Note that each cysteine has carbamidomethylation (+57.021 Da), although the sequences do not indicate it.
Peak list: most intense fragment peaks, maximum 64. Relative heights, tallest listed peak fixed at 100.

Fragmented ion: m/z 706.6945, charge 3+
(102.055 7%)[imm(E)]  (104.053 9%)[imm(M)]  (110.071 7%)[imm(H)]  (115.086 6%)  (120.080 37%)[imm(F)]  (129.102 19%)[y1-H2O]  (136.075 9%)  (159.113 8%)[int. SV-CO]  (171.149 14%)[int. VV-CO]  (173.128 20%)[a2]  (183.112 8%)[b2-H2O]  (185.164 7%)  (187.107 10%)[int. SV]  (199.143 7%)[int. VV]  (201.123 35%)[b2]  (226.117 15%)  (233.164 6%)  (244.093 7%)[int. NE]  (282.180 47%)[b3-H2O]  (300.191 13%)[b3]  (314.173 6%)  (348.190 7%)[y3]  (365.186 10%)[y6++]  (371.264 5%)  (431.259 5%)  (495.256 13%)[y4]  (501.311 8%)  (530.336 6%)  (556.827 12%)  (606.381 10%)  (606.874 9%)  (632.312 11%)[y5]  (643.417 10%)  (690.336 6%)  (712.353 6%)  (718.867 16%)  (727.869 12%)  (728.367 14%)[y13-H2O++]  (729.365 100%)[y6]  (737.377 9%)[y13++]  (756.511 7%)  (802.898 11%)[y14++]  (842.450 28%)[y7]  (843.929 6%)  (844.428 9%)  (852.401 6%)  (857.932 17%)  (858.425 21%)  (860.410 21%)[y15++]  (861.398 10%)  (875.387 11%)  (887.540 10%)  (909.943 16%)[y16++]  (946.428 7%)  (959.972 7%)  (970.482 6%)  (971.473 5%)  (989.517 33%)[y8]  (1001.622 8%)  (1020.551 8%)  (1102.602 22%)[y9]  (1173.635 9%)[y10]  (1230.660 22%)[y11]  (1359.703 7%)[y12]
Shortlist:
1. LSVVDMNEGALFLPHFNSK: 99%
Modifications: none | Chemical formula: C96H148N24O28S | Theoretical neutral mass: 2117.0616 Da | Mass error: +0.1 ppm | Explained intensity: 66% | Cleavages seen: 15 of 18 | Measured neutral mass: 2117.062 Da | Termini: one end was not made by the enzyme

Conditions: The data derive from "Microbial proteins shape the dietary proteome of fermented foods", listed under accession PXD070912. Digestion of the proteins employed trypsin. Tandem mass spectra were obtained on Orbitrap Exploris 480 by means of HCD fragmentation.